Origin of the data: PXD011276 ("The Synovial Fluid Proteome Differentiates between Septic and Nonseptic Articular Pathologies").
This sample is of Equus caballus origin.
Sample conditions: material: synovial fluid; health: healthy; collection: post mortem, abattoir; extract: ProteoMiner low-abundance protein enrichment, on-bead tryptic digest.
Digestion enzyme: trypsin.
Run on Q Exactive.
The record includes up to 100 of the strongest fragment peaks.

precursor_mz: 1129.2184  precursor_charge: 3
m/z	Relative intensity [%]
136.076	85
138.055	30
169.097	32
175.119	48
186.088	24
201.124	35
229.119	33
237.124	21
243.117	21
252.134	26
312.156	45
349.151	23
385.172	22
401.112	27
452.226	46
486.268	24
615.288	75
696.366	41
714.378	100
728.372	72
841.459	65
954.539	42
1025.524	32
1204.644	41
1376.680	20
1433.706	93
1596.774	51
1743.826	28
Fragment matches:
imm Y	136.08
int PA	169.10
y1	175.12
int GQ	186.09
a2	201.12
b2	229.12
int PVD	312.16
int YGQ	349.15
int DPAT	385.17
y3	452.23
y4	615.29
b7-H2O	696.37
b7	714.38
y5	728.37
y6	841.46
y7	954.54
b10	1025.52
y9	1204.64
y11	1376.68
y12	1433.71
y13	1596.77
y14	1743.83
Candidate sequences:
1. VEGSNKVPVDPATYGQFYGGDSYIILYNYR: 90%
Chemical formula: C156H225N37O48 | Monoisotopic mass: 3384.6303 Da | Matched intensity: 88% | Observed mass: 3384.633 Da | Order not fixed by the main ion series: V1-E2, G3-V7, P8-D10, P11-Q16, G20-D21, S22-Y23, N28-Y29